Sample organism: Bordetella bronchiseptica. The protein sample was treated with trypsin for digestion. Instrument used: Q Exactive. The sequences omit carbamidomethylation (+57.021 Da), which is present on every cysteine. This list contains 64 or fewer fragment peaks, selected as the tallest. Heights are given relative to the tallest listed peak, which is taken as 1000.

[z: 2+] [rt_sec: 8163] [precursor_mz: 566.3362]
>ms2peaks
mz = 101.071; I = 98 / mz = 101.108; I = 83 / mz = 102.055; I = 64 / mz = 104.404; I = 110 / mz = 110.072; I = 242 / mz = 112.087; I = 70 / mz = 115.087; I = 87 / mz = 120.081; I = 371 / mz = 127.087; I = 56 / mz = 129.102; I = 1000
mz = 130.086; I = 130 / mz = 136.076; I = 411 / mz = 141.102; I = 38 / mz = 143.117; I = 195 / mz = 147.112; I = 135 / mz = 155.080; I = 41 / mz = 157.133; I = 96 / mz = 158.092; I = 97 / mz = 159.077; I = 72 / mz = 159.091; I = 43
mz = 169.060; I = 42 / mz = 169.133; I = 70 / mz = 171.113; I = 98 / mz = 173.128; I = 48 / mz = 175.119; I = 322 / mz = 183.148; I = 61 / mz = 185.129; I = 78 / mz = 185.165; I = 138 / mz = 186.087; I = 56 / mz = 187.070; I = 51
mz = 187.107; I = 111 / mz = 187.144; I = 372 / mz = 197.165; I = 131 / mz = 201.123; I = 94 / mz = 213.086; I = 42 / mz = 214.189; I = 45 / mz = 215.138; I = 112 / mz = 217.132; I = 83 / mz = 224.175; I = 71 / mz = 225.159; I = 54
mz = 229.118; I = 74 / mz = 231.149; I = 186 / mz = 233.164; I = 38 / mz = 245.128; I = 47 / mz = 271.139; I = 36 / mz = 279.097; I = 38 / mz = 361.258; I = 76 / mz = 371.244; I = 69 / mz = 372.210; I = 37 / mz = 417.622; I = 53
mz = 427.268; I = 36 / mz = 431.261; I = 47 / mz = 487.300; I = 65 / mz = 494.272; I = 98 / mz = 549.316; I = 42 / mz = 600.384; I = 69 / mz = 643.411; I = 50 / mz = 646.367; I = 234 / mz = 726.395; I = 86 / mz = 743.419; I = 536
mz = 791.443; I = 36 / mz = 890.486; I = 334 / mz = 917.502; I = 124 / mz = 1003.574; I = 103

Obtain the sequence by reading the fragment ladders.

Precursor: m/z 566.3362; charge: 2+; neutral mass: 1130.658 Da.

y-ion ladder, read starting at the C-terminus, from H2O plus a proton (19.018):
y1 175.119: +156.101 = R
y ion 549.316: +374.197 = residues left unassigned
y ion 646.367: +97.051 = P
y ion 743.419: +97.052 = P
y ion 890.486: +147.067 = F
y ion 1003.574: +113.088 = L/I
MH+ exceeds the last y ion by 128.09, corresponding to K

Sequence with mass gaps: KLFPP(374.197 Da)R. L is written for L/I.

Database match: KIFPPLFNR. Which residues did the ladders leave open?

Gap 374.197 -> LFN (374.195)
Whole peptide: calculated 1130.660 Da, measured 1130.658.

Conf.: secure, 99%
Fragment assignments: 175.119 [y1] | 549.316 [y4] | 646.367 [y5] | 743.419 [y6] | 372.210 [y6 2+] | 890.486 [y7] | 1003.574 [y8] | 158.092 [y1-NH3] | 726.395 [y6-NH3] | 224.175 [b2-H2O] | 225.159 [b2-NH3] | 371.244 [b3-H2O] | 101.108 [a1] | 214.189 [a2] | 361.258 [a3] | 112.087 [imm. R-NH3] | 120.081 [imm. F]